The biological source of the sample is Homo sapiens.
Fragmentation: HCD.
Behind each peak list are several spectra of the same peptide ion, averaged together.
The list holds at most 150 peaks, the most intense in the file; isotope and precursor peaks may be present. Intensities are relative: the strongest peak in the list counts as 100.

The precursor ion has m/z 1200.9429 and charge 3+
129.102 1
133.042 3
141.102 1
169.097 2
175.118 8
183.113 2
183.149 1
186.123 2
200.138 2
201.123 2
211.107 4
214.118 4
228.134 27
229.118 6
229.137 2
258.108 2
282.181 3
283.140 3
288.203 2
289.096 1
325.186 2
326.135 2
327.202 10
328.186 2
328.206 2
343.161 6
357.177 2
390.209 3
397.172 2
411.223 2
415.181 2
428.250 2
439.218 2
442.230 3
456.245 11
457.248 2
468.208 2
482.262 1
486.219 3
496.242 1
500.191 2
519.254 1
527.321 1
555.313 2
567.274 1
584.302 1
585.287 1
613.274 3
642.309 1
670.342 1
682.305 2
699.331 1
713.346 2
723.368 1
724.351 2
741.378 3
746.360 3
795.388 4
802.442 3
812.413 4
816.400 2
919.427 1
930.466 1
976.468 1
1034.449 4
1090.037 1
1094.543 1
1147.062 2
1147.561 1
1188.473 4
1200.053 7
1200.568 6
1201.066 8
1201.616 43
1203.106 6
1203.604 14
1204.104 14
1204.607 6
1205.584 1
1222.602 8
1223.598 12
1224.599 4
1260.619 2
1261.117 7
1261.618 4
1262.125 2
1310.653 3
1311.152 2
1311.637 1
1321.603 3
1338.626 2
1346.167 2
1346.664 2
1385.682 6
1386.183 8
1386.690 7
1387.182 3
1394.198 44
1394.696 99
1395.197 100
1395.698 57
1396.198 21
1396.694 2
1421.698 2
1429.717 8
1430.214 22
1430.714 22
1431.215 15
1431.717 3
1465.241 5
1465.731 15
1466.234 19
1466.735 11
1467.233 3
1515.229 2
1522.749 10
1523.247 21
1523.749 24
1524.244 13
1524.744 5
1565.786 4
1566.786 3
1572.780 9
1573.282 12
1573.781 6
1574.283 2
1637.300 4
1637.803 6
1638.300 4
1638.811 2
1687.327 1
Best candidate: LNVEVDAAPTVDLNQVLNETRSQYEALVETNR - probable, 90%
Mods: none; Cleavages seen: 14 of 31; From protein: Keratin, type I cuticular Ha3-I (KRT33A, O76009); Location: 209-240; Taxon: Homo sapiens
Marked peaks:
| m/z | ion |
|---|---|
| 228.134 | b2 |
| 1465.731 | y12 |
| 1223.598 | y10 iso1 |
| 456.245 | b4 |
| 1466.735 | y12 iso1 |
| 327.202 | b3 |
| 1222.602 | y10 |
| 175.118 | y1 |
| 343.161 | internal NVE |
| 812.413 | b8 |
| 1224.599 | y10 iso2 |
| 795.388 | b8-NH3 |
| 211.107 | b2-NH3 |
| 802.442 | y7 |
| 442.230 | internal NVEV |
| 741.378 | b7 |
| 390.209 | y3 |
| 439.218 | b4-NH3 |
| 229.137 | b2 iso1 |
| 555.313 | b5 |
| 724.351 | b7-NH3 |
| 328.186 | internal VEV |
| 1515.229 | y27-NH3++ |
| 428.250 | a4 |
| 457.248 | b4 iso1 |
| 258.108 | internal DAA |
| 357.177 | internal LNE |
| 200.138 | a2 |
| 328.206 | b3 iso1 |
| 415.181 | internal EVDA |
| 670.342 | b6 |
| 519.254 | y4 |
| 1687.327 | y30++ |
| 1094.543 | y9 |
| 527.321 | a5 |
| 1205.584 | y10-NH3 |
| 723.368 | b7-H2O |